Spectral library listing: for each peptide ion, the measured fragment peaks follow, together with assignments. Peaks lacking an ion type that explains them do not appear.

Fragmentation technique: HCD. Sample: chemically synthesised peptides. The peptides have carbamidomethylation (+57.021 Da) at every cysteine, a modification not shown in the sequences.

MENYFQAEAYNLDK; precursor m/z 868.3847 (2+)
120.081 14 F immonium
129.102 5 y1-H2O
136.076 20 Y immonium
147.113 10 y1
201.087 5 internal AE
226.082 7 internal EN-H2O
228.134 6 internal NL
233.095 50 a2
244.092 18 internal EN
250.119 47 internal NY-CO
261.090 79 b2
262.140 27 y2
272.124 7 internal AEA
276.134 12 internal FQ
278.114 28 internal NY
283.144 7 internal YF-CO
311.138 6 internal YF
329.147 4 internal QAE
349.151 9 internal AYN
375.133 100 b3
425.182 17 internal NYF
439.198 5 internal YFQ
472.241 10 y4-NH3
489.267 47 y4
506.228 5 internal YNLD
510.201 31 a4
538.196 22 b4
635.306 6 y5-NH3
652.330 37 y5
657.270 7 a5
685.264 6 b5
706.337 5 y6-NH3
723.367 45 y6
834.396 5 y7-H2O
852.410 36 y7
923.447 70 y8
1033.494 11 y9-H2O
1034.480 32 y9-NH3
1051.506 42 y9
1181.548 4 y10-NH3
1198.574 66 y10
1361.639 16 y11
1475.670 11 y12
Conf.: 99%